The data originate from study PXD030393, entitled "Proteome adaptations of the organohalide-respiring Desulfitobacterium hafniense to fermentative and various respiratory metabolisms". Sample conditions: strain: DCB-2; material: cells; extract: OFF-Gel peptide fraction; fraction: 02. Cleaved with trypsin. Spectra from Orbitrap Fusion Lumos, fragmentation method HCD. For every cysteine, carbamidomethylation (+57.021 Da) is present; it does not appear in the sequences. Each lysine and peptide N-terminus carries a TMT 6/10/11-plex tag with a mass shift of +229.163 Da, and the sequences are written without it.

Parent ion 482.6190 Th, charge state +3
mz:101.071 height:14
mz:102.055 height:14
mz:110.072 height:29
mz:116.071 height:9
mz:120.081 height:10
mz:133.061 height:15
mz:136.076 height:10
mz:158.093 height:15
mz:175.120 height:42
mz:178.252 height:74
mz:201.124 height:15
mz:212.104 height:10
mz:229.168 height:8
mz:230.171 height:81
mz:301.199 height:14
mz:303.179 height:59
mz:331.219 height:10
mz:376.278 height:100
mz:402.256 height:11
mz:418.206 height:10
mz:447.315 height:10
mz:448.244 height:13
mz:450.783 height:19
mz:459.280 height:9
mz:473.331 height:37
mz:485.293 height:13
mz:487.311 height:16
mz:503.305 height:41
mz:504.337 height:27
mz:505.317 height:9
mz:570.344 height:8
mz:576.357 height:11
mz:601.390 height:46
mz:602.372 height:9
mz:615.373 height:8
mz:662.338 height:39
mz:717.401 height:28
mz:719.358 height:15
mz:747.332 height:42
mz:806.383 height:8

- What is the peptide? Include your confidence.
  TATVDQPQK 0.99

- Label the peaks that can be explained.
  101.071: imm(Q), 230.171: tag ion, 301.199: y3 2+, 331.219: b1, 376.278: y1, 402.256: b2, 485.293: b3-H2O, 487.311: y2-NH3, 503.305: b3, 504.337: y2, 601.390: y3, 602.372: b4, 717.401: b5

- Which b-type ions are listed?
  b1, b2, b3, b4 and b5.

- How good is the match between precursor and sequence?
  Against the calculated m/z of 482.6170, the error is +4.2 ppm.

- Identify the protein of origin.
  Phosphoribosylformylglycinamidine synthase (Dhaf_1471, B8FNZ8), residues 994 to 1002.